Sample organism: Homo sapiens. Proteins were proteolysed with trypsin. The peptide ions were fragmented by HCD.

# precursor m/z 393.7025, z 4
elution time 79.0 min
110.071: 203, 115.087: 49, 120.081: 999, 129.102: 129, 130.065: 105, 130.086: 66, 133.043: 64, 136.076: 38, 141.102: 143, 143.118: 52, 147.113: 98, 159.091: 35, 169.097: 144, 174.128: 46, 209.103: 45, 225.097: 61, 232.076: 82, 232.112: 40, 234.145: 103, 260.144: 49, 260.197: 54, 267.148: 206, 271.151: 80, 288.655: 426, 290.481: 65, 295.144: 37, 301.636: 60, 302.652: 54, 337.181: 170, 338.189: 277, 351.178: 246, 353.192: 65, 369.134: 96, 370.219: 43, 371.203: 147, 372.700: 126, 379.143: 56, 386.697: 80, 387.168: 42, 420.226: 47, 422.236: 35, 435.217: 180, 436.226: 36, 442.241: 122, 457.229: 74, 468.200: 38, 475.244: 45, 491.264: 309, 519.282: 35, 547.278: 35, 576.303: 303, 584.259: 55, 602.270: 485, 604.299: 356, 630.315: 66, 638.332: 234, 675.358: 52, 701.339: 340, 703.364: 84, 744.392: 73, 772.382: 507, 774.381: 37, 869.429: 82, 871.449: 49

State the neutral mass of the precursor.
1570.781 Da, where the mass equals 4 times (m/z − 1.00728).

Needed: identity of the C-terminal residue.
K, lysine.

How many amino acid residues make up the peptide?
It has 14 residues.

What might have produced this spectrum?
- VGGRWFPAVC(+57.02)AHSK | 0.99

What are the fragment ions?
110.071 [imm(H)], 120.081 [imm(F)], 129.102 [a2], 130.086 [y1-NH3], 133.043 [imm(C(cam))], 141.102 [int. PA-CO], 147.113 [y1], 159.091 [imm(W)], 169.097 [int. PA], 209.103 [int. AH], 225.097 [int. HS], 232.076 [int. C(+57.02)A], 234.145 [y2], 271.151 [int. GGR], 290.481 [y8^3+], 301.636 [y5^2+], 351.178 [y6^2+], 353.192 [b4-NH3], 369.134 [int. C(+57.02)AH], 370.219 [b4], 371.203 [y3], 386.697 [y7^2+], 435.217 [y8^2+], 436.226 [b8^2+], 442.241 [y4], 457.229 [int. GGRW], 468.200 [int. VC(+57.02)AH], 547.278 [int. GRWF], 584.259 [y5-H2O], 602.270 [y5], 701.339 [y6], 703.364 [b6], 772.382 [y7], 869.429 [y8], 871.449 [b8]

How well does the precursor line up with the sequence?
Calculated m/z 393.7030 implies an error of -1.1 ppm.

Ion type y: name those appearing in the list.
y1, y2, y3, y4, y5, y6, y7 and y8.